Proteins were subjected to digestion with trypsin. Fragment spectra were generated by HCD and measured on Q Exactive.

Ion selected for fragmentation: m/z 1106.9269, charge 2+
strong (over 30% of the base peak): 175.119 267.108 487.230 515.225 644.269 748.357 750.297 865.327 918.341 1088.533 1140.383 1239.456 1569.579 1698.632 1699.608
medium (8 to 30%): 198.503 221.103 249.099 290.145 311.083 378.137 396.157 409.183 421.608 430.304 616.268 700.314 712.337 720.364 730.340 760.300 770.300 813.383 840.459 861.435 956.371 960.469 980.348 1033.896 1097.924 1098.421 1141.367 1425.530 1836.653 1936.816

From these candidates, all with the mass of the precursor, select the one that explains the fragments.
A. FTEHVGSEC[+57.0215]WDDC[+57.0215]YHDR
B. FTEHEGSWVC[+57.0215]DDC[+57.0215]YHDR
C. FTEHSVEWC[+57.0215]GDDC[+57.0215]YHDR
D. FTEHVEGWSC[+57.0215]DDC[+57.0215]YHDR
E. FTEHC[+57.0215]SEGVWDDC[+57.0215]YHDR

B, which is FTEHEGSWVC[+57.0215]DDC[+57.0215]YHDR. Matched b and y ions by option: 8 for A, 13 for B, 8 for C, 9 for D and 8 for E.

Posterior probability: 99%
Peak identities:
175.119	y1
290.145	y2
750.297	y5
865.327	y6
980.348	y7
1140.383	y8
1239.456	y9
1425.530	y10
1569.579	y12
1698.632	y13
918.341	y14++
515.225	b4
644.269	b5
770.300	b7-H2O
487.230	a4
616.268	a5
1097.924	p-H2O++
1098.421	p-NH3++
249.099	int. EH-H2O
267.108	int. EH